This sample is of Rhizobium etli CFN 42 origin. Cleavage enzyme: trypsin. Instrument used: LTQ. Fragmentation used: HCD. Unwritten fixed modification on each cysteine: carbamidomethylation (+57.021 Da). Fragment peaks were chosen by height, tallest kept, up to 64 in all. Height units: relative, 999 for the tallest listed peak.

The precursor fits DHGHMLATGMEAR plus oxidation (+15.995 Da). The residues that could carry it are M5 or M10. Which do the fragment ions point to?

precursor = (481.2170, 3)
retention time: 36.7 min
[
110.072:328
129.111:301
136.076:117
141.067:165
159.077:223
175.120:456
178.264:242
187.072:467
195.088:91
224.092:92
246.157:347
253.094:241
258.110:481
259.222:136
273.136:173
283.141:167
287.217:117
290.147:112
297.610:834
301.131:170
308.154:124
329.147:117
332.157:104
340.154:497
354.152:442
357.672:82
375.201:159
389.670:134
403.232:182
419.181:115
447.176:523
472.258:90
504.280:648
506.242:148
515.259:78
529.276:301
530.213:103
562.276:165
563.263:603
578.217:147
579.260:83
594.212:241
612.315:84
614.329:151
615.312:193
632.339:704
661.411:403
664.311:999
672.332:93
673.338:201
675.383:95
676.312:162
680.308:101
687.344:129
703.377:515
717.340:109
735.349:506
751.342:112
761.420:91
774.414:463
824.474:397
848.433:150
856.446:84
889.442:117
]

Putting the modification on M5 matches b(5)^2 at 297.610, y(5) at 563.263 and y(6) at 664.311; putting it on M10 does not. Assigned site M5: DHGHM(ox)LATGMEAR.

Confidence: 99%
Assigned peaks: 175.120: y(1), 246.157: y(2), 375.201: y(3), 506.242: y(4), 563.263: y(5), 664.311: y(6), 735.349: y(7), 848.433: y(8), 253.094: b(2), 447.176: b(4), 224.092: b(4)^2, 594.212: b(5), 297.610: b(5)^2, 354.152: b(6)^2, 389.670: b(7)^2, 717.340: y(7)-18, 530.213: b(5)-64, 419.181: a(4), 110.072: Imm-H
Another precursor seems to contribute: ADAAQTLDR, 2+, precursor 480.74. Ions: 187.072: b(2), 258.110: b(3), 290.147: y(2), 329.147: b(4), 403.232: y(3), 504.280: y(4), 632.339: y(5), 703.377: y(6), 774.414: y(7), 889.442: y(8)